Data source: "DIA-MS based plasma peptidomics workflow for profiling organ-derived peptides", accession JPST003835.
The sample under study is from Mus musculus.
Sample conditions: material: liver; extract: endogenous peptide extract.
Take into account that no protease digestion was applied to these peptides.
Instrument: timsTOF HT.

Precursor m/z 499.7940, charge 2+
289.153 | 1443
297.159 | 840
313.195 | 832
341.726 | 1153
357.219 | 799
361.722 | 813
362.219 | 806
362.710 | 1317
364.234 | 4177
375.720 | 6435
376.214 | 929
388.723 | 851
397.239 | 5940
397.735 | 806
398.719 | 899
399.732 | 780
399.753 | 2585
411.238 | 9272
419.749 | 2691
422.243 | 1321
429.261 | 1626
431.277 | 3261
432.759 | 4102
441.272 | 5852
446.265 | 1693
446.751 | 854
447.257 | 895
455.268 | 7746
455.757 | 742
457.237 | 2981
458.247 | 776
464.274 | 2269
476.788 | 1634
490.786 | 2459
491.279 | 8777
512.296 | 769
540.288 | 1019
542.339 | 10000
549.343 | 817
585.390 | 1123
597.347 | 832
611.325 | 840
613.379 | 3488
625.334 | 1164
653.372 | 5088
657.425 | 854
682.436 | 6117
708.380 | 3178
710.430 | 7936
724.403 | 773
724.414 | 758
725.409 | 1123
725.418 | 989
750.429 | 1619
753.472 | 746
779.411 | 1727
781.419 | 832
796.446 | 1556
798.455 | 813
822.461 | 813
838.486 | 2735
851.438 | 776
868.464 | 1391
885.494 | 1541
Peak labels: 289.153 y3 | 357.219 b3 | 399.732 y8(2+) | 411.238 b8-NH3(2+) | 419.749 b8(2+) | 446.265 b9-H2O(2+) | 446.751 b9-NH3(2+) | 447.257 b9-NH3(2+) 13C | 455.268 b9(2+) | 457.237 y5 | 490.786 precursor-H2O(2+) | 491.279 precursor-NH3(2+) | 542.339 b5 | 625.334 y7-NH3 | 682.436 a7 | 710.430 b7 | 781.419 y8-NH3 | 798.455 y8 | 838.486 b8 | 868.464 y9-NH3 | 885.494 y9
Peptide call: ISRGKPAQAA (99%)
Modified residues: none
Molecular formula: C42H75N15O13
Calculated mass: 997.5669 Da
Error: +6.6 ppm
Explained intensity: 48%
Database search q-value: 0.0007
From protein: 17-beta-hydroxysteroid dehydrogenase type 6 (Hsd17b6, Q9R092)
Residues: 308-317
Order taken from the database: G4-K5, P6-A7